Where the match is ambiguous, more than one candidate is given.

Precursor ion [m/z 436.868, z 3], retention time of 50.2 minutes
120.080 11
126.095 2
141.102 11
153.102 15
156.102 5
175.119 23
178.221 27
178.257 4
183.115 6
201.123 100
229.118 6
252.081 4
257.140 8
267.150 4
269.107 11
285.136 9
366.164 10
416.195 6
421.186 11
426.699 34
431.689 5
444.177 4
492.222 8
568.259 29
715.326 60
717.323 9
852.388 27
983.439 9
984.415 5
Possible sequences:
1. DLPMHFFMDR (confidence 0.99)
Mods: none; Share of listed intensity explained: 77%; Bonds covered: 7 of 9; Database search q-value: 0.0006; Neutral mass: 1307.582 Da; Order not fixed by the main ion series: D1-L2, M8-D9
Fragment annotation: 120.080 (imm F) | 175.119 (y1) | 201.123 (a2) | 229.118 (b2) | 257.140 (int(HF-CO)) | 269.107 (int(MH)) | 285.136 (int(HF)) | 366.164 (int(PMH)) | 421.186 (y3) | 426.699 (y6++) | 492.222 (y7++) | 568.259 (y4) | 715.326 (y5) | 852.388 (y6) | 983.439 (y7)

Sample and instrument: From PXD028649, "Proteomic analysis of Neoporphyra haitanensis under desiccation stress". Material from Pyropia haitanensis was analysed. Experimental condition: material: thalli; treatment: hydrated (control). Protease used: trypsin. Precursors were fragmented using HCD; instrument: Orbitrap Fusion Lumos.